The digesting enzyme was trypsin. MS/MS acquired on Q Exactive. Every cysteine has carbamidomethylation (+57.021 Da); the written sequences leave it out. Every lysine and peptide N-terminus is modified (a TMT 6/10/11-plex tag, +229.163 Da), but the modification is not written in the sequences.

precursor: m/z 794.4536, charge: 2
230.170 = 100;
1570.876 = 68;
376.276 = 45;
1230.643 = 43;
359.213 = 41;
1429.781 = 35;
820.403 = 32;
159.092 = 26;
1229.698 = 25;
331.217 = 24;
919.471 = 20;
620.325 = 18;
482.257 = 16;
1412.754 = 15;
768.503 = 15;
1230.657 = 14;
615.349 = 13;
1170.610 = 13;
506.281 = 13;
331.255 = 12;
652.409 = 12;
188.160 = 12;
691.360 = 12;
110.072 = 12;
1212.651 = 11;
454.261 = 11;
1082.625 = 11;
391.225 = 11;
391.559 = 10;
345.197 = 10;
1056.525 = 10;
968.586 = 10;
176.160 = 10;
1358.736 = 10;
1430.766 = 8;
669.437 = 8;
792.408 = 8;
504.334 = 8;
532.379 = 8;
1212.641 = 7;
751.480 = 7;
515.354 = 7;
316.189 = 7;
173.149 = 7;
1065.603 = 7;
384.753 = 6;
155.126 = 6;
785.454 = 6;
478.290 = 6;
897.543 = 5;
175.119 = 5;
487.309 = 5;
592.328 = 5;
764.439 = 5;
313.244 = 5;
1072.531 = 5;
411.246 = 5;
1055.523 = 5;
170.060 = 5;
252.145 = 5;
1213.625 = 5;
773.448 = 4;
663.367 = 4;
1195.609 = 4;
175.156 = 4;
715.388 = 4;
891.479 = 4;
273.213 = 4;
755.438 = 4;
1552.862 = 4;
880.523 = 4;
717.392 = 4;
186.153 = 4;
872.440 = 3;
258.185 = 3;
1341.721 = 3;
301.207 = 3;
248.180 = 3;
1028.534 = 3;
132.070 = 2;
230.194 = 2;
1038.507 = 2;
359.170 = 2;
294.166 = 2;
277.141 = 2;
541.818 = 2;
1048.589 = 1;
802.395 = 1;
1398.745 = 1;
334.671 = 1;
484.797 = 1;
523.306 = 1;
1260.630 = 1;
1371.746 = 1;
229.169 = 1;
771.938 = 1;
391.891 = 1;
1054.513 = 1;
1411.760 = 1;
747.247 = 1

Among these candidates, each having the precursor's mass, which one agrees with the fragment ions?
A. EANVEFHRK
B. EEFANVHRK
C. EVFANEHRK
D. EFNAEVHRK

Answer D: EFNAEVHRK.

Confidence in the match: 99%
Annotated peaks: 110.072 (imm(H)), 230.170 (cleaved tag), 294.166 (int. HR), 331.217 (a1+), 359.213 (b1+), 376.276 (y1+), 384.753 (y4++), 478.290 (a2+), 484.797 (y6++), 506.281 (b2+), 515.354 (y2-NH3+), 532.379 (y2+), 541.818 (y7++), 592.328 (a3+), 615.349 (y8++), 620.325 (b3+), 652.409 (y3-NH3+), 663.367 (a4+), 669.437 (y3+), 691.360 (b4+), 751.480 (y4-NH3+), 768.503 (y4+), 785.454 (precursor-H2O++), 792.408 (a5+), 802.395 (b5-H2O+), 820.403 (b5+), 880.523 (y5-NH3+), 891.479 (a6+), 897.543 (y5+), 919.471 (b6+), 968.586 (y6+), 1028.534 (a7+), 1038.507 (b7-H2O+), 1056.525 (b7+), 1065.603 (y7-NH3+), 1082.625 (y7+), 1195.609 (b8-NH3+), 1212.641 (b8+), 1212.651 (y8-NH3+), 1229.698 (y8+)